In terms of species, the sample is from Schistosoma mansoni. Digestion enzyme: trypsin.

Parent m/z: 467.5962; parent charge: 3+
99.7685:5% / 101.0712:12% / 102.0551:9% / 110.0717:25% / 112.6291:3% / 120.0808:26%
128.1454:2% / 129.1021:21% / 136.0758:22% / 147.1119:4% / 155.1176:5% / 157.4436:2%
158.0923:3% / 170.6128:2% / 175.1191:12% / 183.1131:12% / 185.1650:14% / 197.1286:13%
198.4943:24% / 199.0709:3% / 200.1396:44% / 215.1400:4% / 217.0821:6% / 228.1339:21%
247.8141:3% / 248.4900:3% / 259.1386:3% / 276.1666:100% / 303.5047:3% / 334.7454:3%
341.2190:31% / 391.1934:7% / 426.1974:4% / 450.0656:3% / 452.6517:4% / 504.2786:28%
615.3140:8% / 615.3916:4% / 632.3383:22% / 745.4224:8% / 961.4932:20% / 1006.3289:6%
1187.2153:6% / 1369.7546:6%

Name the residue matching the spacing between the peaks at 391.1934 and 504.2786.
The gap amounts to 113.0852; the matching residue is leucine or isoleucine (L/I) at residue mass 113.0841.

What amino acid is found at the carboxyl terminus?
That is arginine (R).

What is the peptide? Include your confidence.
* NLIVSELQLDTR | 99%

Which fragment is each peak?
* 175.1191 = y1
* 276.1666 = y2
* 391.1934 = y3
* 504.2786 = y4
* 632.3383 = y5
* 745.4224 = y6
* 961.4932 = y8
* 228.1339 = b2
* 341.2190 = b3
* 158.0923 = y1-NH3
* 259.1386 = y2-NH3
* 615.3140 = y5-NH3
* 200.1396 = a2
* 199.0709 = internal SE-H2O
* 217.0821 = internal SE
* 101.0712 = immonium Q
* 102.0551 = immonium E

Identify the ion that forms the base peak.
The identity of the m/z 276.1666 peak is y2: the last 2 residues (TR), charge 1+.

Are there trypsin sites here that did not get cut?
Count: 0.